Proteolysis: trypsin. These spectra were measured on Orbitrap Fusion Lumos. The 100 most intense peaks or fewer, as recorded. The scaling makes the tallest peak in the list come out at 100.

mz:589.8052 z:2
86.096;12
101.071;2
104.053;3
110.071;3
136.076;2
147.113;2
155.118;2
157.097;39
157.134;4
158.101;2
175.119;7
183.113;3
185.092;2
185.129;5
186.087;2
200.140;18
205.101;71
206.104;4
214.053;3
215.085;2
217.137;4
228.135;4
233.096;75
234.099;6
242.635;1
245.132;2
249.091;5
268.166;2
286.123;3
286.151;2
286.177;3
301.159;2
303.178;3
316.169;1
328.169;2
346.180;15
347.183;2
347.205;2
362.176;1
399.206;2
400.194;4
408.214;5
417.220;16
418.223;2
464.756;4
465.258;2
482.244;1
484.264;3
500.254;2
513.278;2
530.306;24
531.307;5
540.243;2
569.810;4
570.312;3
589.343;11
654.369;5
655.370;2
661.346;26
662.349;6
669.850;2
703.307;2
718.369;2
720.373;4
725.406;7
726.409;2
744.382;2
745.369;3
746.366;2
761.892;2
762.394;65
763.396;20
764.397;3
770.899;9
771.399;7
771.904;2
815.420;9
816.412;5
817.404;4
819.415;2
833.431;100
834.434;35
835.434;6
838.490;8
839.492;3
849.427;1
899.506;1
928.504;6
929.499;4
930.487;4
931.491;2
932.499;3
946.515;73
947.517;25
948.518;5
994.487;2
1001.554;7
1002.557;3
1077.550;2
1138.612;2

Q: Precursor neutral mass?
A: The m/z less the proton mass (1.00728), all multiplied by 2, is 1177.596 Da.

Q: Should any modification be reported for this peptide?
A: No modification to report.

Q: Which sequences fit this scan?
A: TMIATMLNQR, high

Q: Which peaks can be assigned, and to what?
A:
Imm-L/I	86.096
Imm-Q	101.071
Imm-M	104.053
int. IA-CO	157.134
y1	175.119
int. IA	185.129
a2	205.101
a2 iso1	206.104
b2-H2O	215.085
int. MI-CO	217.137
b2	233.096
b2 iso1	234.099
int. MI	245.132
int. IAT-H2O	268.166
y2-NH3	286.151
int. IAT	286.177
y2	303.178
int. MIA	316.169
b3-H2O	328.169
b3	346.180
b3 iso1	347.183
b4-H2O	399.206
y3-NH3	400.194
y7-H2O 2+	408.214
b4	417.220
b4 iso1	418.223
y8-H2O 2+	464.756
y8-H2O 2+ iso1	465.258
b5-H2O	500.254
y4-NH3	513.278
y4	530.306
y4 iso1	531.307
y5	661.346
y5 iso1	662.349
b7-H2O	744.382
y6-NH3	745.369
y6-NH3 iso1	746.366
b7	762.394
b7 iso1	763.396
b7 iso2	764.397
y7-H2O	815.420
y7-NH3	816.412
y7	833.431
y7 iso1	834.434
y7 iso2	835.434
y8-H2O	928.504
y8	946.515
y8 iso1	947.517
y8 iso2	948.518
y9	1077.550
Probable second peptide in the scan: NITTAEHYLAGIHATR [z=3] - b2 228.135, y3 347.205, y4 484.264, y6 654.369, y7 725.406, y8 838.490, y9 1001.554, y10 1138.612